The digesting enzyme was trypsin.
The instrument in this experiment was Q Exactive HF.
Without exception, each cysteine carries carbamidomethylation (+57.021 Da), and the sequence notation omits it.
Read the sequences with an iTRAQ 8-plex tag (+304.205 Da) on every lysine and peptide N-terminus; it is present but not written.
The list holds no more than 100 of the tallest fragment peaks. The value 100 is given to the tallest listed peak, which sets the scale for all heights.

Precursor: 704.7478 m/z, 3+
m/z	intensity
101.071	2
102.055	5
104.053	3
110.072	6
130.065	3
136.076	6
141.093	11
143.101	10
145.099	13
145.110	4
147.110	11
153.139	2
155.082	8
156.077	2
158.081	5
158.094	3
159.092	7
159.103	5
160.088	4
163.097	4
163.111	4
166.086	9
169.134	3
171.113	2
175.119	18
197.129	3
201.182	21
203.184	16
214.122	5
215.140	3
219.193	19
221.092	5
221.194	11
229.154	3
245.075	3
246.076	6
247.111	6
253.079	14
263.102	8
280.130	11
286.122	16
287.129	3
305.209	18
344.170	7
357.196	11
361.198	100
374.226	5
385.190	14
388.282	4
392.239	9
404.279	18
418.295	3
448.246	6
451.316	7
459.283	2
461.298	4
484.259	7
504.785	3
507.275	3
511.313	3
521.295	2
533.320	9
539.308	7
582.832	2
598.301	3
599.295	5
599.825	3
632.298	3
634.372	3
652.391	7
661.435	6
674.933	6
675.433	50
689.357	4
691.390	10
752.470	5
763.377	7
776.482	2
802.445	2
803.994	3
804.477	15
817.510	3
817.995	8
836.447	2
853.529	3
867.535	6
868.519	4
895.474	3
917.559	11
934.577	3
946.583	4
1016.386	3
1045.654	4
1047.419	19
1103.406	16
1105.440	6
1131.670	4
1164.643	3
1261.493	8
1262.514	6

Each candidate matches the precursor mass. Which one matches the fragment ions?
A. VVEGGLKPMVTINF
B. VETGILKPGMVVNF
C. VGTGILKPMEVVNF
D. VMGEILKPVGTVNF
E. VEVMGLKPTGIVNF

Choice B, VETGILKPGMVVNF. Compare the matched b and y ions: 3 for A, 13 for B, 6 for C, 4 for D and 5 for E.

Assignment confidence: very strong
Peaks accounted for: 166.086 -> y(1), 280.130 -> y(2), 763.377 -> y(7), 404.279 -> b(1), 533.320 -> b(2), 634.372 -> b(3), 691.390 -> b(4), 804.477 -> b(5), 917.559 -> b(6), 675.433 -> b(7)²⁺, 752.470 -> b(9)²⁺, 817.995 -> b(10)²⁺, 867.535 -> b(11)²⁺, 263.102 -> y(2)-NH3, 776.482 -> a(5), 286.122 -> int PGM, 385.190 -> int PGMV, 484.259 -> int PGMVV, 598.301 -> int PGMVVN, 102.055 -> immonium E, 104.053 -> immonium M